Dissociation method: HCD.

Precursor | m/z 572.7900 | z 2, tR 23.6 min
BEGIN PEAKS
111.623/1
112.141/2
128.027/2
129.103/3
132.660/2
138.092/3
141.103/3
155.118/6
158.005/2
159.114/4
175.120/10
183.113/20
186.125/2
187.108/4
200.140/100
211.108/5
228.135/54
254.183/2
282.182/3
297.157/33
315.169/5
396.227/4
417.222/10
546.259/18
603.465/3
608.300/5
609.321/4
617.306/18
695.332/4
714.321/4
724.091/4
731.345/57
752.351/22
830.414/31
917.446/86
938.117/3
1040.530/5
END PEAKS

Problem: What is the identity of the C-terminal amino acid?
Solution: That is arginine (R).

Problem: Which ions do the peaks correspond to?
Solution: 175.120 y1 +R | 417.222 y3 +NQ | 546.259 y4 +E | 617.306 y5 +A | 731.345 y6 +N | 830.414 y7 +V | 917.446 y8 +S | 228.135 b2 +NL | 315.169 b3 +S | 714.321 y6-NH3 | 211.108 b2-NH3 | 297.157 b3-H2O | 396.227 b4-H2O | 200.140 a2 | 159.114 int SV-CO | 187.108 int SV

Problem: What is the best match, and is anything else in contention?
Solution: NLSVNAENQR
Certainty: 0.99

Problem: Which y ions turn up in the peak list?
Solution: y1, y3, y4, y5, y6, y7 and y8.

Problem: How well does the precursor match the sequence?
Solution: By calculation the m/z is 572.7889, which means an error of +1.9 ppm.